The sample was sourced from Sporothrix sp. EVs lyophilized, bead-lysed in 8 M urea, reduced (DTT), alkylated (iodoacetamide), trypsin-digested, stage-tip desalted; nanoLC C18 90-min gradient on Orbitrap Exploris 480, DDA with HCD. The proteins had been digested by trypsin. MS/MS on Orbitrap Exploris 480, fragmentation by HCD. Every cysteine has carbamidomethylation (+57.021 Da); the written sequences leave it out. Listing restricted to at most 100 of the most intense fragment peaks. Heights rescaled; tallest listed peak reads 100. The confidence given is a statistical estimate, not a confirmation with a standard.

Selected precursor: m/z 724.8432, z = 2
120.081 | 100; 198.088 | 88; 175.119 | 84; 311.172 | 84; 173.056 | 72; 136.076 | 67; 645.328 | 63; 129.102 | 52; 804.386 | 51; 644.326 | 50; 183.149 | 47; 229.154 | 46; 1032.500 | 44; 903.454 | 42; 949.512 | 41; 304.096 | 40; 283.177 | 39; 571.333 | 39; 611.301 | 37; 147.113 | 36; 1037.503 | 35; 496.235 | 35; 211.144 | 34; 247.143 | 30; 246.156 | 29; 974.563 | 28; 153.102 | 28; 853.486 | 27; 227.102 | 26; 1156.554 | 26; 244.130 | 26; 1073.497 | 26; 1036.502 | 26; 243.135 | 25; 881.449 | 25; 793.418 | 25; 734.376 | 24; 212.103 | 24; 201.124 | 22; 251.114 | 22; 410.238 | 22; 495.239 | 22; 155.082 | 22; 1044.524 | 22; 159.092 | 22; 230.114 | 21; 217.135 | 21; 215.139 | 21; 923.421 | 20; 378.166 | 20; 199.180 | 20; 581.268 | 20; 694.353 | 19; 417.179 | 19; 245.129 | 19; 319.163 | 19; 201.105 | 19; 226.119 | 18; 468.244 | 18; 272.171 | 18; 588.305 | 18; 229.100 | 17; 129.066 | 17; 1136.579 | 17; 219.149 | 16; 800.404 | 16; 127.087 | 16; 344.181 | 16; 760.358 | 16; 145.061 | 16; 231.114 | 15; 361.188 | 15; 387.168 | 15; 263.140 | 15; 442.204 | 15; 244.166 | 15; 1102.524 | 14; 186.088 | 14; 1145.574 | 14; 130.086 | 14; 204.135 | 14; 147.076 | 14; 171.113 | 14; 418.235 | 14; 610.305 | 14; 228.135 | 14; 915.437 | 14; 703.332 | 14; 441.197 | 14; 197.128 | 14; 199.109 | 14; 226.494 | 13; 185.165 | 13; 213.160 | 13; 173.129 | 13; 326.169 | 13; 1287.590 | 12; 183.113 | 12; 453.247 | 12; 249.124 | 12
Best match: [+43.0058]-EMLEVTDNLADR
Estimated probability: 90%
Chemical formula: C58H97N17O24S; Theoretical neutral mass: 1447.6613 Da; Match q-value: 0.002; Protein match: t-SNARE coiled-coil homology domain-containing protein (SEUCBS140593_004679, A0ABP0BQI6); Residues: 183-194; Residues whose order the peaks leave open: N8-L9, A10-D11
Matched peaks: a1 at 145.06 | b1 at 173.06 | y1 at 175.12 | b2 at 304.10 | y3 at 361.19 | b3 at 417.18 | y5 at 588.31 | y6 at 703.33 | y7 at 804.39 | y8 at 903.45 | y9 at 1032.50 | y10 at 1145.57